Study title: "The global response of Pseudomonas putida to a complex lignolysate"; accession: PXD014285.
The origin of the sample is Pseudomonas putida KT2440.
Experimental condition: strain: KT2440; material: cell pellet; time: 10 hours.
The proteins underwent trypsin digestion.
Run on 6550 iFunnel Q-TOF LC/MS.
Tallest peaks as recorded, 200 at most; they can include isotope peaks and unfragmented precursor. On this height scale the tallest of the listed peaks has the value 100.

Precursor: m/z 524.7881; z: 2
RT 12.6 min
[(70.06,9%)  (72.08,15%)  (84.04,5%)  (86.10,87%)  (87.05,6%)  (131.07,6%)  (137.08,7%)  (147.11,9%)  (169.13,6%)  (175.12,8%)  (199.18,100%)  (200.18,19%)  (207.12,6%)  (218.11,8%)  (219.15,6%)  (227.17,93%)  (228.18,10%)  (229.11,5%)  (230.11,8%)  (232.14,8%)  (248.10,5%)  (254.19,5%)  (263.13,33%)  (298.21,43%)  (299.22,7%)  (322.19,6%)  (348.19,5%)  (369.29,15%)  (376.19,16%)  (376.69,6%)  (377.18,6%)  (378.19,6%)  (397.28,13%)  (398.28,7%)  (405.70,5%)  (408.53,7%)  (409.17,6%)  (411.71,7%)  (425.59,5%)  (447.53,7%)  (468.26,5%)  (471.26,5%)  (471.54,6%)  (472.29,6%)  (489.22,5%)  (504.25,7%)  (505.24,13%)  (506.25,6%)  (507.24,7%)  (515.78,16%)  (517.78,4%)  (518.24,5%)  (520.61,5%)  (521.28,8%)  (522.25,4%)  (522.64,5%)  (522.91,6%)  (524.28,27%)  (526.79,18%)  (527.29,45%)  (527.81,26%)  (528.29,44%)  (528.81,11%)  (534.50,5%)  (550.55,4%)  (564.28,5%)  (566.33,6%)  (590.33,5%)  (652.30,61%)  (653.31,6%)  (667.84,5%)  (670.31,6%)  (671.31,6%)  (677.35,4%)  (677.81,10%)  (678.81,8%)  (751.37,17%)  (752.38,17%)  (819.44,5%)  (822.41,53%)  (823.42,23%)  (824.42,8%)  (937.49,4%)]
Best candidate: ILAVFSENR
Estimated probability: 0.50
Other candidates: LLAVFSENR (0.50)
The I/L forms fit the peaks equally well.
Observed mass: 1047.562 Da
Ion assignments for the first candidate: 72.08 imm V, 86.10 imm L/I, 175.12 y1, 199.18 a2, 200.18 a2 isotope, 227.17 b2, 228.18 b2 isotope, 298.21 b3, 299.22 b3 isotope, 369.29 a4, 376.19 y6 2+, 397.28 b4, 398.28 b4 isotope, 411.71 y7 2+, 468.26 y8 2+, 505.24 y4, 515.78 precursor-H2O 2+, 652.30 y5, 653.31 y5 isotope, 751.37 y6, 822.41 y7, 823.42 y7 isotope, 824.42 y7 2nd isotope